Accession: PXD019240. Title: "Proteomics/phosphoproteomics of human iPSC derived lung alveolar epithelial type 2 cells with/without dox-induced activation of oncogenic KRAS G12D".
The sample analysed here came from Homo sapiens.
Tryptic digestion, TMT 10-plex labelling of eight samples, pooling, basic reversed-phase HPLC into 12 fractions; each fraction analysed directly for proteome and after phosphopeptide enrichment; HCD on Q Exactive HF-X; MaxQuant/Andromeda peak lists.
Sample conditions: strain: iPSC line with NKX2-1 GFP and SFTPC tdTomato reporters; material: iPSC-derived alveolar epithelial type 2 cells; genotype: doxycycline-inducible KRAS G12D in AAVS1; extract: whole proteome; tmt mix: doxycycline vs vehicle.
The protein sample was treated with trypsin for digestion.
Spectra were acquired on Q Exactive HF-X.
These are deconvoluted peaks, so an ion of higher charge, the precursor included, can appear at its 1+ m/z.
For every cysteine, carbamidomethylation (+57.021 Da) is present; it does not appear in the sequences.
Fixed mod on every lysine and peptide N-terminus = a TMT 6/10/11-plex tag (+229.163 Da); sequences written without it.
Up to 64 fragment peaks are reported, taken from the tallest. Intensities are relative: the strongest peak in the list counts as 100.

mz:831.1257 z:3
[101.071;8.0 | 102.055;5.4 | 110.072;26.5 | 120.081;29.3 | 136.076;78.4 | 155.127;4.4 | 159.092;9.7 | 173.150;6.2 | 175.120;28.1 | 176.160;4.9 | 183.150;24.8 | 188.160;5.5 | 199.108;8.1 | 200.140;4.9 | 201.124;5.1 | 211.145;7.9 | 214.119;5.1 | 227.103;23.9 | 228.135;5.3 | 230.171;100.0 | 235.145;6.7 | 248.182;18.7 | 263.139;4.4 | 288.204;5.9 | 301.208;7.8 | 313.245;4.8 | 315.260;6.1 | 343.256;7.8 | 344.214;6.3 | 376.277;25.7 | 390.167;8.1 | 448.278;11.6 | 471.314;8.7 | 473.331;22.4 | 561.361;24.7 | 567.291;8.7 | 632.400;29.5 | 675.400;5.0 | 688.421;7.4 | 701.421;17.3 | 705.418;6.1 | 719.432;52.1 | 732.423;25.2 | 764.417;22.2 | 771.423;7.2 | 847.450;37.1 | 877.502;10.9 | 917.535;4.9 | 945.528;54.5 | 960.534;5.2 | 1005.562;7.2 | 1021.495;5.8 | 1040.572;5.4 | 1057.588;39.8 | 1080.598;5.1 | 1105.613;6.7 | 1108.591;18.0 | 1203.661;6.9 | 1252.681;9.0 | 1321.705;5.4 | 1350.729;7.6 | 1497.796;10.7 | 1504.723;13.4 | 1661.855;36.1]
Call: AFLASPEYVNLPIN(+0.98)GNGKQ 0.99
Molecular formula: C108[13C]8H181N25[15N]2O33; Calculated monoisotopic mass: 2490.3524 Da; Precursor mass error: +1.1 ppm; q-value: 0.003; Protein match: Glutathione S-transferase P (GSTP1, P09211)
Fragment matches:
Q immonium 101.071
E immonium 102.055
F immonium 120.081
Y immonium 136.076
int. LP-CO 183.150
int. PE-CO 199.108
int. NL-CO 200.140
int. LP 211.145
int. VN 214.119
int. PE 227.103
int. NL 228.135
tag ion 230.171
int. YV-CO 235.145
int. YV 263.139
b1+ 301.208
int. PEY 390.167
b2+ 448.278
b3+ 561.361
b4+ 632.400
y4+ 675.400
b5-H2O+ 701.421
b5+ 719.432
y5+ 732.423
y6+ 847.450
a7+ 917.535
b7+ 945.528
y7+ 960.534
y8+ 1057.588
a8+ 1080.598
b8+ 1108.591
b10+ 1321.705